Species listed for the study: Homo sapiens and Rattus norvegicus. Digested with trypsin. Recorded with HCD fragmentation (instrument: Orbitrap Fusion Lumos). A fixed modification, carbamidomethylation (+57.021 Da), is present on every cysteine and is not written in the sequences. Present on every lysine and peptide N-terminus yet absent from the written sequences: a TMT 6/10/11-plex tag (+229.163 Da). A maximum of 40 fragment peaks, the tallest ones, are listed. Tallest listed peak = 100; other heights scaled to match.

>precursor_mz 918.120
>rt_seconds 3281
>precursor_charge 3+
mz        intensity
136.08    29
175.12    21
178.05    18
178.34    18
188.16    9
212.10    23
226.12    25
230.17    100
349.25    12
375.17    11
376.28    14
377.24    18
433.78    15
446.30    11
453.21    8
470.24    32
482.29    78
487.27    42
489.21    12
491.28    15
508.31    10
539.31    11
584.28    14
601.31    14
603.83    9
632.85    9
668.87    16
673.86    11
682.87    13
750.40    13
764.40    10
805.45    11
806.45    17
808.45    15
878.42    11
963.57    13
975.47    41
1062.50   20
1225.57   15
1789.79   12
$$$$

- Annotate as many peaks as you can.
  175.12 y1, 487.27 y4, 601.31 y5, 878.42 y7, 975.47 y8, 1062.50 y9, 1225.57 y10, 1789.79 y15, 377.24 b1, 491.28 b2, 963.57 b4, 482.29 b4++, 539.31 b5++, 603.83 b6++, 682.87 b8++, 764.40 b9++, 470.24 y4-NH3, 584.28 y5-NH3, 673.86 b8-H2O++, 349.25 a1, 212.10 int(PN), 226.12 int(PQ), 375.17 int(PNY), 489.21 int(PNYN), 136.08 imm Y, 230.17 whole tag

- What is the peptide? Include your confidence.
  FNKN[Deamidated]NEGTYYSPNYNPQSR - high